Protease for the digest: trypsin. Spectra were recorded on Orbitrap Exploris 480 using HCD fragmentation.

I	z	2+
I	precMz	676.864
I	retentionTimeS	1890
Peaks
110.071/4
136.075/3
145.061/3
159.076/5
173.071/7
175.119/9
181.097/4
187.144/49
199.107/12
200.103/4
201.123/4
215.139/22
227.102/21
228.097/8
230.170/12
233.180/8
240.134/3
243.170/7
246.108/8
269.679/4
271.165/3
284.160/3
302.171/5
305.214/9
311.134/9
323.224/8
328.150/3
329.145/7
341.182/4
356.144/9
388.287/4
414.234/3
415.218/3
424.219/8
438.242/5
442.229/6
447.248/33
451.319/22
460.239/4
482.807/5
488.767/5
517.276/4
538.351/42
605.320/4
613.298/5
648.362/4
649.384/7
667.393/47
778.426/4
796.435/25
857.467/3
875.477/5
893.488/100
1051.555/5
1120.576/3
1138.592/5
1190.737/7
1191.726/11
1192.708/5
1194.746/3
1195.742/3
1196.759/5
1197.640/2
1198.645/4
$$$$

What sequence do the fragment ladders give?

The precursor at m/z 676.864, charge 2+, has a neutral mass of 1351.713 Da.

The y series goes from the C-terminus, and its starting value is water plus a proton (19.018):
y1 451.319: +432.301 = K(+304.21)
y2 538.351: +87.032 = S
y3 667.393: +129.042 = E
y4 796.435: +129.042 = E
y5 893.488: +97.053 = P
y7 1051.555: +158.067 = a gap that could be A + S, or G + T
y8 1138.592: +87.037 = S
Subtracting the last y ion from MH+: 214.13 = a gap that could be L/I + T

b ladder, read from the N-terminal end, beginning with a proton (1.007):
b2 215.139: +214.132 = a gap that could be L/I + T
b3 302.171: +87.032 = S
b5 460.239: +158.068 = a gap that could be A + S, or G + T

These singly charged ions give only part of the sequence: <gap 214.132>S<gap 158.068>PEESK[+304.2071].

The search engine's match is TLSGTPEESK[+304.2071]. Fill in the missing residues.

TL accounts for the 214.132 gap (calc. 214.132).
GT accounts for the 158.068 gap (calc. 158.069).
Peptide mass: 1351.716 Da (calculated).

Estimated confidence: 0.99
Assignments: y1 at 451.32 | y2 at 538.35 | y3 at 667.39 | y4 at 796.44 | y5 at 893.49 | y5++ at 447.25 | y7 at 1051.56 | y8 at 1138.59 | b2 at 215.14 | b3 at 302.17 | b5 at 460.24 | y3-H2O at 649.38 | y4-H2O at 778.43 | y5-H2O at 875.48 | y5-H2O++ at 438.24 | y6-H2O++ at 488.77 | y7-H2O++ at 517.28 | y8-H2O at 1120.58 | b3-H2O at 284.16 | b4-H2O at 341.18 | b5-H2O at 442.23 | a2 at 187.14 | int(SG) at 145.06 | int(GT) at 159.08 | int(TP-H2O) at 181.10 | int(TP) at 199.11 | int(LS) at 201.12 | int(PE) at 227.10 | int(SGT-H2O) at 228.10 | int(SGT) at 246.11 | int(TPE) at 328.15 | int(PEE) at 356.14 | whole tag at 305.21